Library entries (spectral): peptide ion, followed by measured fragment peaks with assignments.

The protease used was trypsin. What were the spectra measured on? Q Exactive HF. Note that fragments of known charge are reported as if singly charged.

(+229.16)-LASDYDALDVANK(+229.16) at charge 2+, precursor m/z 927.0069
147.086:1.0%
155.869:1.0%
157.926:1.0%
158.130:1.2%
170.131:1.2%
173.149:1.9%
175.118:1.4%
175.156:1.2%
176.159:2.6%
186.153:5.6%
188.159:3.6%
213.887:8.6%
213.894:9.2%
230.169:100.0% "cleaved tag"
244.128:1.2%
248.180:3.8%
251.102:1.1%
300.153:1.3% "int(DAL)"
303.867:1.7%
313.242:1.2%
315.258:21.3% "a1"
318.105:1.1%
342.269:1.3%
343.253:22.9% "b1"
361.541:1.1%
369.011:1.3%
373.049:1.2%
376.274:20.9% "y1"
386.295:2.4% "a2"
394.125:1.1% "int(DYD)"
414.289:14.4% "b2"
417.212:1.5%
444.291:1.6%
460.424:1.2%
473.327:2.1% "a3"
490.317:15.5% "y2"
501.321:5.8% "b3"
561.354:11.8% "y3"
616.348:29.4% "b4"
637.344:1.8%
660.421:13.9% "y4"
670.251:1.1%
775.447:6.7% "y5"
794.520:1.3%
866.024:1.2%
888.532:1.7% "y6"
894.436:23.5% "b6"
918.497:1.4% "parent-NH3²⁺"
959.568:3.2% "y7"
960.571:3.8% "y7 iso1"
965.471:4.1% "b7"
966.476:5.8%
1079.556:2.2%
1193.582:16.7% "b9"
1238.665:1.3%
1511.750:2.0%
1633.265:1.4%
1699.877:2.6%
1764.625:1.2%
1785.832:1.5%
1824.977:1.2%
1867.941:1.1%
Assignment confidence: 99%

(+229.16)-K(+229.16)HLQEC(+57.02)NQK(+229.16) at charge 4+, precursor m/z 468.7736
133.043:6.8% "C(cam) immonium"
157.126:4.2%
159.133:1.6%
173.092:1.8%
173.150:1.3%
175.119:1.7%
176.160:2.0%
181.061:2.9%
186.153:2.7%
188.160:3.5%
195.076:1.3%
198.644:3.6%
209.056:3.6%
230.170:58.8% "cleaved tag"
232.836:8.4%
240.098:1.9%
244.075:1.8%
247.197:3.5%
248.181:4.1%
251.150:1.7% "int(HL)"
288.203:2.8%
313.243:5.7%
322.547:1.4% "b4³⁺"
322.881:5.2%
344.031:1.3%
360.221:3.3%
362.245:3.3%
362.256:1.8%
365.896:3.0%
375.669:1.6%
375.681:1.6%
376.275:41.9% "y1"
386.260:3.6%
397.795:1.8%
404.233:2.0%
427.802:2.5%
428.304:2.6%
433.307:3.0%
487.307:19.8% "y2-NH3"
504.334:9.7% "y2"
539.365:3.7%
559.433:13.0% "a1"
582.851:1.6%
587.428:24.2% "b1"
601.350:2.5% "y3-NH3"
618.377:5.6% "y3"
628.355:1.3%
696.492:69.2% "a2"
700.066:1.2%
714.541:1.5%
714.600:1.8%
720.842:1.2%
724.486:100.0% "b2"
809.576:27.5% "a3"
837.571:44.3% "b3"
851.410:1.3%
854.597:13.5%
937.633:7.8% "a4"
965.630:32.1% "b4"
1049.651:4.3%
1066.678:5.7% "a5"
1094.670:8.0% "b5"
1202.720:1.3%
1415.687:1.2%
Assignment confidence: 99%